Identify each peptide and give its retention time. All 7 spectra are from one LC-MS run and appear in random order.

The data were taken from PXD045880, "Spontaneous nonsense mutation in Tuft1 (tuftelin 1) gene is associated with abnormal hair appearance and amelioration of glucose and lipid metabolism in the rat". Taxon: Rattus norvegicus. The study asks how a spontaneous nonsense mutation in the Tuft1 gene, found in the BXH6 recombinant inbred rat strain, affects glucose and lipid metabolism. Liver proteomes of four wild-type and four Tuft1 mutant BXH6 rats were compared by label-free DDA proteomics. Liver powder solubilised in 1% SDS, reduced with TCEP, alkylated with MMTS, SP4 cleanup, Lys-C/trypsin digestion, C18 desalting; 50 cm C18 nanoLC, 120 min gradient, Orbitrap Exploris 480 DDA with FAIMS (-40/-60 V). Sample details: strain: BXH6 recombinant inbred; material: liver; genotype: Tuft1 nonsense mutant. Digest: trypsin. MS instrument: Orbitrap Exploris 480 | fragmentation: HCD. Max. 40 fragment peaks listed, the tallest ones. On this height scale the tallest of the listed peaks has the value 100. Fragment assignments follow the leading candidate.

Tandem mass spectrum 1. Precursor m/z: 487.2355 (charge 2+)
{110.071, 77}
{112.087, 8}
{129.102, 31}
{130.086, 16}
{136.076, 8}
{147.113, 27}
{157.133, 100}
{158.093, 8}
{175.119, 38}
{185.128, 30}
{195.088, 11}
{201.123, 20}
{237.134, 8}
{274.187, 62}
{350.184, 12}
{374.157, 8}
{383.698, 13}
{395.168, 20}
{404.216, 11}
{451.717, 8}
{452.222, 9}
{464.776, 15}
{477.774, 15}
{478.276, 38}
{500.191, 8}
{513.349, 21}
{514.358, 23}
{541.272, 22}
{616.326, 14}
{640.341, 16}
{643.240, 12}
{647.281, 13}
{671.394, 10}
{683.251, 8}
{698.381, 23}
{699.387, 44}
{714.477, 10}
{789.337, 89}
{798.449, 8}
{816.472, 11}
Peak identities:
147.113 y1
404.216 y4
541.272 y5
640.341 y6
789.337 y7
395.168 y7++
451.717 y8++
185.128 b2
129.102 y1-H2O
130.086 y1-NH3
201.123 y2-NH3
157.133 a2
237.134 int. VH
110.071 immonium H
452.222 y8++ M+1
Call: AIC[Methylthio]VHEGAK - confident, 99%
Recorded at 23.6 min

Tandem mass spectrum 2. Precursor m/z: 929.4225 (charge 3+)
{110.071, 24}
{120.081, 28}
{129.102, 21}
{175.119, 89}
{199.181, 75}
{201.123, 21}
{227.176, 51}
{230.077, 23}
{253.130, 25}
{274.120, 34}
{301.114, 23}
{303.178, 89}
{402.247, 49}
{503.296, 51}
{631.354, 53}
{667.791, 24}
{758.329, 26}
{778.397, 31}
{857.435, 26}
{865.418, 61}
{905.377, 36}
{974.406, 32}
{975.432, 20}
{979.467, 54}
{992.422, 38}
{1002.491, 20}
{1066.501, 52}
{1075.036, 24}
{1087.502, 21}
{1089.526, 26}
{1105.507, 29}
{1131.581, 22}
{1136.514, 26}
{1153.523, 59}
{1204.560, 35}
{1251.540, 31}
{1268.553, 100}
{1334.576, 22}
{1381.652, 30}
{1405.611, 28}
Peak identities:
175.119 y1
303.178 y2
402.247 y3
503.296 y4
631.354 y5
778.397 y6
865.418 y7
979.467 y8
1066.501 y9
1153.523 y10
1268.553 y11
1381.652 y12
227.176 b2
758.329 b7
992.422 b9
1105.507 b10
1334.576 b12
1405.611 b13
1002.491 y9-CH4SO
1089.526 y10-CH4SO
1136.514 y10-NH3
1204.560 y11-CH4SO
1251.540 y11-NH3
974.406 b9-H2O
1087.502 b10-H2O
199.181 a2
201.123 int. SL
230.077 int. ND
301.114 int. NDA
120.081 immonium F
Call: LLEDGDDFSLNDALDSSNSM[Oxidation]QTVQR - confident, 99%
Recorded at 93.9 min

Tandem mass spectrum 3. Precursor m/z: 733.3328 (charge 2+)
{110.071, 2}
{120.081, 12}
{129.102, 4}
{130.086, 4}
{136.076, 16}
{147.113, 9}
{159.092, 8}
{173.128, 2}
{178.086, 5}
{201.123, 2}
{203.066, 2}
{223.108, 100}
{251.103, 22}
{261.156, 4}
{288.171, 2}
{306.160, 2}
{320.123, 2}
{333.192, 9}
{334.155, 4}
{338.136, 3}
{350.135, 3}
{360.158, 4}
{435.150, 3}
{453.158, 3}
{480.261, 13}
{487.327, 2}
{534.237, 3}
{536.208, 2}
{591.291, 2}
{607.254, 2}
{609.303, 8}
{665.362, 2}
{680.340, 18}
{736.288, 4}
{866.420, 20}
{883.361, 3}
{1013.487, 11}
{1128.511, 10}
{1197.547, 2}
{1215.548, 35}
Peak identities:
147.113 y1
333.192 y2
480.261 y3
609.303 y4
680.340 y5
866.420 y6
1013.487 y7
1128.511 y8
1215.548 y9
251.103 b2
338.136 b3
453.158 b4
129.102 y1-H2O
130.086 y1-NH3
591.291 y4-H2O
320.123 b3-H2O
435.150 b4-H2O
223.108 a2
203.066 int. SD
306.160 int. FW-CO
334.155 int. FW
350.135 int. SDF
534.237 int. FWAE
120.081 immonium F
136.076 immonium Y
159.092 immonium W
Call: SYSDFWAEFWK - probable, 90%
Recorded at 121.9 min

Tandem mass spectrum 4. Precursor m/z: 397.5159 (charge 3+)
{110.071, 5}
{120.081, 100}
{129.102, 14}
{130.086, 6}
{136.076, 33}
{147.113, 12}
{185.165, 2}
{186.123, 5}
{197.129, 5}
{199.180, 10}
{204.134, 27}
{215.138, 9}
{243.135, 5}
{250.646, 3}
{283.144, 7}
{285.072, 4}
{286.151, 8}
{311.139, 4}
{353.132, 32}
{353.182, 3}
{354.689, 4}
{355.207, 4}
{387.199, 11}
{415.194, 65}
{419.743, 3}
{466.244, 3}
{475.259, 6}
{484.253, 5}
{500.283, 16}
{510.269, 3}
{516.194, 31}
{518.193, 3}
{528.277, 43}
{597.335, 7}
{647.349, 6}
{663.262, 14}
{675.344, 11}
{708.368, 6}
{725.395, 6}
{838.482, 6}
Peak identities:
147.113 y1
204.134 y2
353.132 y3
516.194 y4
663.262 y5
286.151 b2
415.194 b3
528.277 b4
675.344 b5
129.102 y1-H2O
130.086 y1-NH3
186.123 y2-H2O
510.269 b4-H2O
387.199 a3
500.283 a4
647.349 a5
215.138 int. EI-CO
243.135 int. EI
283.144 int. FY-CO
311.139 int. FY
120.081 immonium F
136.076 immonium Y
Call: REEIFYC[Methylthio]GK - confident, 99%
Recorded at 51.5 min

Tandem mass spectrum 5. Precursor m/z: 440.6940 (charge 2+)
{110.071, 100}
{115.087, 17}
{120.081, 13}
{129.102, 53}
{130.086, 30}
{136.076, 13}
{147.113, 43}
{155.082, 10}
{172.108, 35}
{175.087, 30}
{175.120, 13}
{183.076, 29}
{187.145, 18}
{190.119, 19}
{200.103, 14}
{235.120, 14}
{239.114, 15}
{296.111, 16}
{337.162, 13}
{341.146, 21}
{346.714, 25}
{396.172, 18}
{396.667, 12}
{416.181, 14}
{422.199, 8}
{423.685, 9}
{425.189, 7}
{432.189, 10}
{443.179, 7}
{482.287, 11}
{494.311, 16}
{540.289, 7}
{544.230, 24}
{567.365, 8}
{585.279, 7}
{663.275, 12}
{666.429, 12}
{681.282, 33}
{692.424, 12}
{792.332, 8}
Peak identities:
147.113 y1
296.111 y2
443.179 y3
544.230 y4
681.282 y5
341.146 y5++
200.103 b2
337.162 b3
585.279 b5
129.102 y1-H2O
130.086 y1-NH3
663.275 y5-H2O
396.172 y6-H2O++
396.667 y6-NH3++
183.076 b2-NH3
172.108 a2
239.114 int. HT
110.071 immonium H
120.081 immonium F
Call: AQHTFC[Methylthio]K - confident, 99%
Recorded at 22.7 min

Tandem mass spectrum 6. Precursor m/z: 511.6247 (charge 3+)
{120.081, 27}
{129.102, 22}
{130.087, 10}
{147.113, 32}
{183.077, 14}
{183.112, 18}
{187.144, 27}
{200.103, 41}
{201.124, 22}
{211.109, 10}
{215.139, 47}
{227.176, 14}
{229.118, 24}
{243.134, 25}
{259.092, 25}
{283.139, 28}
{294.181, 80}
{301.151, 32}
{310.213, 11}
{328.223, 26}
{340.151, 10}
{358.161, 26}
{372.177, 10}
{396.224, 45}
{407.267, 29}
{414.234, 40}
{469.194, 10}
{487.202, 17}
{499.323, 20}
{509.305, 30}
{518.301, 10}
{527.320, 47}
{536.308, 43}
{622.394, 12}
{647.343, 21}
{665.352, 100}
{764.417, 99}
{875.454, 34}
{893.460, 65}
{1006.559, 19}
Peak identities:
147.113 y1
294.181 y2
407.267 y3
536.308 y4
665.352 y5
764.417 y6
893.460 y7
1006.559 y8
200.103 b2
301.151 b3
414.234 b4
527.320 b5
129.102 y1-H2O
130.087 y1-NH3
518.301 y4-H2O
647.343 y5-H2O
875.454 y7-H2O
183.077 b2-NH3
283.139 b3-H2O
396.224 b4-H2O
509.305 b5-H2O
622.394 b6-H2O
499.323 a5
187.144 int. TL-CO
201.124 int. EV-CO
211.109 int. EV-H2O
215.139 int. TL
227.176 int. LL
229.118 int. EV
243.134 int. LE
259.092 int. EE
310.213 int. TLL-H2O
328.223 int. TLL
340.151 int. EVE-H2O
358.161 int. EVE
372.177 int. EEI
487.202 int. EVEE
120.081 immonium F
Call: AQTLLLEVEEIFK - confident, 99%
Recorded at 129.2 min

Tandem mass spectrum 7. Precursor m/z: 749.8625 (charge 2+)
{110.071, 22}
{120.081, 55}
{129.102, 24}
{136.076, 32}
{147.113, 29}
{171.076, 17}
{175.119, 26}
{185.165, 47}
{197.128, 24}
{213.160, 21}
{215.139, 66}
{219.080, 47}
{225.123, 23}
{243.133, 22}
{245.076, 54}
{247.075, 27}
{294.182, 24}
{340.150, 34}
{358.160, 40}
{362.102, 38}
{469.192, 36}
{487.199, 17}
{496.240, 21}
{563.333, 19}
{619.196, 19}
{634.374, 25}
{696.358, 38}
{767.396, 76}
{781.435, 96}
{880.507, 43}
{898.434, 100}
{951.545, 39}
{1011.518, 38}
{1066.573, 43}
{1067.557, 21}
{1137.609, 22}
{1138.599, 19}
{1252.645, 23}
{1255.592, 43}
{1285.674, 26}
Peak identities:
175.119 y1
563.333 y4
634.374 y5
781.435 y6
880.507 y7
951.545 y8
1066.573 y9
1137.609 y10
1252.645 y11
247.075 b2
362.102 b3
619.196 b6
219.080 a2
120.081 immonium F
Call: DMDADAVFAFQLR - probable, 90%
Probably mixed in: ELDELMASLSDFK, 2+, precursor 749.36. Ions: y1 147.113, b2 243.133, y2 294.182, b3 358.160, y4 496.240, y6 696.358, y7 767.396, y8 898.434, y9 1011.518, y11 1255.592
Recorded at 113.2 min